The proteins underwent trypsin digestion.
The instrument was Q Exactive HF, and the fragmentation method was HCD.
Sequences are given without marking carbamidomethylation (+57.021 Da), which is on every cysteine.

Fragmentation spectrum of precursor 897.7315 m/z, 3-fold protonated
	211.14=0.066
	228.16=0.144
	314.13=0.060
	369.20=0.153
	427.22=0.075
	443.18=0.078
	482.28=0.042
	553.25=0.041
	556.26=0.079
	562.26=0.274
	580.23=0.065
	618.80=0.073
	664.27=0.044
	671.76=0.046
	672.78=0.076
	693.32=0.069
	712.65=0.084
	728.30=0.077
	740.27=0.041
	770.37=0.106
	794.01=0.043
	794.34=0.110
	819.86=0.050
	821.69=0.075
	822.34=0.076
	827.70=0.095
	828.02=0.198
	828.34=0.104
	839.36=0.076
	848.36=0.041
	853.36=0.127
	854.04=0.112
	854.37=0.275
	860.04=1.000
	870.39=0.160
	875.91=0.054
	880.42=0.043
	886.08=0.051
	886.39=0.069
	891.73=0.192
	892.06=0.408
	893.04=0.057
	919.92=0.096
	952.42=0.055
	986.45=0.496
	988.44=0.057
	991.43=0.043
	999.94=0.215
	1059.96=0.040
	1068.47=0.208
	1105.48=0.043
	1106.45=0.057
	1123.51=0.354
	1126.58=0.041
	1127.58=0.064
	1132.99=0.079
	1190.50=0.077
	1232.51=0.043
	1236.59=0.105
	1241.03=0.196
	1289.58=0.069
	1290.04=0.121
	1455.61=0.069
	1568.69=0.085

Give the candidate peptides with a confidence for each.
IPTDEHCVTNCQLHSECQIGHR
ID confidence: secure, 99%

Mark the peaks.
* 860.04 = y21+++
* 986.45 = y8
* 892.06 = p-NH3+++
* 1123.51 = y9
* 562.26 = y9++
* 999.94 = y16++
* 1068.47 = y17++
* 1241.03 = y20++
* 891.73 = p-H2O+++
* 870.39 = y14++
* 369.20 = y3
* 853.36 = b7
* 794.34 = y19+++ M+1
* 770.37 = y6
* 1236.59 = y10
* 919.92 = y15++
* 1568.69 = b13
* 556.26 = b5
* 1132.99 = y18++
* 443.18 = int PTDE
* 1190.50 = b20++
* 728.30 = b12++
* 427.22 = b4
* 618.80 = y10++
* 1455.61 = b12
* 693.32 = b6
* 211.14 = b2
* 314.13 = int PTD
* 952.42 = b8
* 819.86 = y13++
* 664.27 = b11++
* 991.43 = y16-NH3++
* 1105.48 = y9-H2O
* 794.01 = y19+++
* 1232.51 = y20-NH3++
* 482.28 = y4
* 740.27 = int PTDEHC
* 553.25 = y9-H2O++
* 1059.96 = y17-NH3++